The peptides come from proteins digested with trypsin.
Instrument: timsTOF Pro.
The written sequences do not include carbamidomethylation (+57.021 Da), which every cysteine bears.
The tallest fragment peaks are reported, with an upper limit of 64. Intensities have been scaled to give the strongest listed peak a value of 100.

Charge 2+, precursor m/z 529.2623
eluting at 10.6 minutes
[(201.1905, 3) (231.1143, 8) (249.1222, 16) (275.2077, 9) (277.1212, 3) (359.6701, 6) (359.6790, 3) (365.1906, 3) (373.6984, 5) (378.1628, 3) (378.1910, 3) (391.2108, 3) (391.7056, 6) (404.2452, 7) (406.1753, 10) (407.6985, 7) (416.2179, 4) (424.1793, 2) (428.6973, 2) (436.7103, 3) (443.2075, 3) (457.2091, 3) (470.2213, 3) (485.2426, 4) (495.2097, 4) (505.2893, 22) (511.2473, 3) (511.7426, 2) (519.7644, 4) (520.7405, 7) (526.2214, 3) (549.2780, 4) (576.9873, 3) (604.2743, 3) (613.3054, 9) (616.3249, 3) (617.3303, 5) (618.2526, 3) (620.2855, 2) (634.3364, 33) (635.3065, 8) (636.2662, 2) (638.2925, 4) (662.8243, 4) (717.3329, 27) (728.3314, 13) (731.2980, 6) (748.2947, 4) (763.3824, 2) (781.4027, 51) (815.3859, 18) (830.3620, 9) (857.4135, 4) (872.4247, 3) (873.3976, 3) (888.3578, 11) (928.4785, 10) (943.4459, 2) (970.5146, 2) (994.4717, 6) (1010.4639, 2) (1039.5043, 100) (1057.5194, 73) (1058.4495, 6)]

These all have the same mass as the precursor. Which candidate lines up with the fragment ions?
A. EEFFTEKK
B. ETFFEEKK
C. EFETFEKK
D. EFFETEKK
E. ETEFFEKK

Answer: D
Matched b and y ions per candidate: 4 for A, 4 for B, 6 for C, 9 for D and 3 for E.

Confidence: firm, 99%
Fragment matches: 249.1222 a2, 275.2077 y2, 277.1212 b2, 378.1628 int. FET, 391.2108 y6^2, 404.2452 y3, 406.1753 b3-H2O, 424.1793 b3, 505.2893 y4, 520.7405 precursor-NH3^2, 616.3249 y5-H2O, 634.3364 y5, 636.2662 b5-H2O, 763.3824 y6-H2O, 781.4027 y6, 928.4785 y7, 1057.5194 precursor